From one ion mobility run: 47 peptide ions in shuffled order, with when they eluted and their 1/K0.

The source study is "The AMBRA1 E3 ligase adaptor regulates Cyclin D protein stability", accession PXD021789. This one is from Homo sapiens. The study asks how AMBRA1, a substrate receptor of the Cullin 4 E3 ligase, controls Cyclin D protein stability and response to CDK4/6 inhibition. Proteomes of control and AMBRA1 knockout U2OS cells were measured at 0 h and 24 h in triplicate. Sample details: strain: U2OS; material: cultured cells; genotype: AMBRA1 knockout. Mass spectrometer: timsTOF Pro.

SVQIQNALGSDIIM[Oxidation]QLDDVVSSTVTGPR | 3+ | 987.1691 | 42.1 min | 1.151
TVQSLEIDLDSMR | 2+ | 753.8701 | 23.6 min | 1.036
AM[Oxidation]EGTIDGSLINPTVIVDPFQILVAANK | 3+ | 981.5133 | 42.1 min | 1.084
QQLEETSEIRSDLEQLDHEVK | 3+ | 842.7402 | 23.3 min | 1.061
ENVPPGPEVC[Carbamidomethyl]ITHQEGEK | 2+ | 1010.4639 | 13.8 min | 1.122
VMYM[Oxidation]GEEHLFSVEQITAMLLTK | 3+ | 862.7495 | 37.3 min | 0.972
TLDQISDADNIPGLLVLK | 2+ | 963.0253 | 30.9 min | 1.162
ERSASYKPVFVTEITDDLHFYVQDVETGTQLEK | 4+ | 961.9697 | 34.0 min | 1.159
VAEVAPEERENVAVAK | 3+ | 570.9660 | 10.7 min | 0.857
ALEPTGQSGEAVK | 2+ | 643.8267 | 7.5 min | 0.940
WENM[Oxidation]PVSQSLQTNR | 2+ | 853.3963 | 13.3 min | 1.072
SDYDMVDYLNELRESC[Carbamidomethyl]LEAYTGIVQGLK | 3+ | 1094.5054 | 39.3 min | 1.115
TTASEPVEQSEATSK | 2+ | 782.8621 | 5.2 min | 0.990
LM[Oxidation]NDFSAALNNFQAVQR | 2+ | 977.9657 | 24.9 min | 1.157
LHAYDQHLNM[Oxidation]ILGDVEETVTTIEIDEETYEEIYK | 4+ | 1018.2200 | 42.6 min | 1.000
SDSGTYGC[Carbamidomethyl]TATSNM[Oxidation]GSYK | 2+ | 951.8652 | 7.1 min | 1.096
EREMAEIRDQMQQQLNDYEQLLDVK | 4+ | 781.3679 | 30.8 min | 0.912
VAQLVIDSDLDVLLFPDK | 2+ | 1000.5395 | 36.4 min | 1.204
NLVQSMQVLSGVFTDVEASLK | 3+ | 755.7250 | 43.3 min | 1.033
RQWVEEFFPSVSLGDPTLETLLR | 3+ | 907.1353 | 37.5 min | 1.029
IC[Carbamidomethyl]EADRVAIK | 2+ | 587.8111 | 8.4 min | 0.915
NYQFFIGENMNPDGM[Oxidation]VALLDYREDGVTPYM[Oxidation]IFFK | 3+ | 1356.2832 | 39.0 min | 1.222
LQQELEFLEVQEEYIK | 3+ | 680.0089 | 29.2 min | 0.949
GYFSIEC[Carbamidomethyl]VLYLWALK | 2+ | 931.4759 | 42.7 min | 1.167
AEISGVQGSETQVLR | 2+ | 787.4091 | 15.3 min | 1.043
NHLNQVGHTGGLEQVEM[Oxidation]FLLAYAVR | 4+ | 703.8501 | 35.3 min | 0.977
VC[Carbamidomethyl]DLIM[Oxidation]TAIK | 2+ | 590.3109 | 18.5 min | 0.924
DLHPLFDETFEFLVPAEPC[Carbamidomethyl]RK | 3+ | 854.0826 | 33.7 min | 1.041
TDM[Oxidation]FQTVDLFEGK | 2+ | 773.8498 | 23.3 min | 1.032
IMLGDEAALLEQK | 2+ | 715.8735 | 23.2 min | 1.016
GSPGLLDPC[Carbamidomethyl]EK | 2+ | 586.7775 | 13.2 min | 0.902
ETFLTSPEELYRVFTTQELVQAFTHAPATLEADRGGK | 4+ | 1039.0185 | 38.8 min | 1.193
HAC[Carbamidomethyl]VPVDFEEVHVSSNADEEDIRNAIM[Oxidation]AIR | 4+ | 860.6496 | 26.7 min | 1.118
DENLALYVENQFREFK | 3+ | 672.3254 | 31.5 min | 0.942
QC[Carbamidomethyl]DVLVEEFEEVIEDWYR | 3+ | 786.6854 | 45.2 min | 1.048
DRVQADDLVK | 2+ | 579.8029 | 8.7 min | 0.917
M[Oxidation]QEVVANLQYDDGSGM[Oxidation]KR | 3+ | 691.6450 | 13.1 min | 0.928
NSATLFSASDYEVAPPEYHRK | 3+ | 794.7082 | 19.6 min | 0.987
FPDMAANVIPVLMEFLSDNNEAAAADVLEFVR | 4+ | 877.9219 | 47.1 min | 1.112
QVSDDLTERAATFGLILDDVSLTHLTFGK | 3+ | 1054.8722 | 38.1 min | 1.246
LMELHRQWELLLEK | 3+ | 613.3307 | 24.2 min | 0.881
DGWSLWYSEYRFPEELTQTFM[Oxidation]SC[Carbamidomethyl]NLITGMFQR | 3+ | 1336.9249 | 42.5 min | 1.191
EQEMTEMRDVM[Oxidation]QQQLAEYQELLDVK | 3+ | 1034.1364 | 32.3 min | 1.078
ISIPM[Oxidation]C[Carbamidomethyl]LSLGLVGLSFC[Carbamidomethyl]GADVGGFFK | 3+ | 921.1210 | 42.2 min | 1.181
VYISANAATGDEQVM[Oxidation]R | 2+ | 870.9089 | 13.5 min | 1.083
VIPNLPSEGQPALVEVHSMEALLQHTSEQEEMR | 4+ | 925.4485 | 32.9 min | 1.127
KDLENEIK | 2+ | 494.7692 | 5.7 min | 0.861